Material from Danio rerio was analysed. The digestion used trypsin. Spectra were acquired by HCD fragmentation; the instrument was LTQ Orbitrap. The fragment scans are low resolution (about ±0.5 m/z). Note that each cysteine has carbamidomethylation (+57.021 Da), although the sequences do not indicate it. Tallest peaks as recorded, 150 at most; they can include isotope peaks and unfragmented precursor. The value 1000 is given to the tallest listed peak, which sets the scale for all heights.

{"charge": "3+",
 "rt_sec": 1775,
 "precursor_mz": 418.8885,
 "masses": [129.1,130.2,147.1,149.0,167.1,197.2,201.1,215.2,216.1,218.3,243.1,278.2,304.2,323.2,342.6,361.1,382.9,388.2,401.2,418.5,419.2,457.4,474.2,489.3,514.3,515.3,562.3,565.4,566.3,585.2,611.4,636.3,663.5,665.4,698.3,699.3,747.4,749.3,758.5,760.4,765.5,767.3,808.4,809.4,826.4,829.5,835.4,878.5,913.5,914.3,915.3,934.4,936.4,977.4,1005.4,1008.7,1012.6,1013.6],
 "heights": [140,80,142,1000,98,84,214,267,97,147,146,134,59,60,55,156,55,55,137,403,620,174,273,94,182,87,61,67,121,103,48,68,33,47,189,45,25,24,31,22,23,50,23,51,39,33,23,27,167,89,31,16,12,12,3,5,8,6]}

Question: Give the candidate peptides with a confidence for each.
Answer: IEVSQSHPVMK
How sure: very strong, 99%
Close rivals: none close

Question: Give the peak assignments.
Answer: 474.2: y4, 215.2: a2 or b4^2+, 698.3: y6, 457.4: y8^2+, 913.5: y8, 243.1: b2, 147.1: y1, 129.1: y1-H2O, 401.2: a4, 278.2: y2, 489.3: b9^2+, 914.3: y8 iso1, 562.3: y10-H2O^2+, 809.4: y7-NH3, 611.4: y5, 699.3: y6 iso1, 826.4: y7, 878.5: b8, 808.4: y7-H2O, 977.4: b9, 1012.6: y9, 1013.6: y9 iso1

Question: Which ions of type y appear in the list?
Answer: y1, y2, y4, y5, y6, y7, y8 and y9.

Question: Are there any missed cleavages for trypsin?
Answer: No site was missed.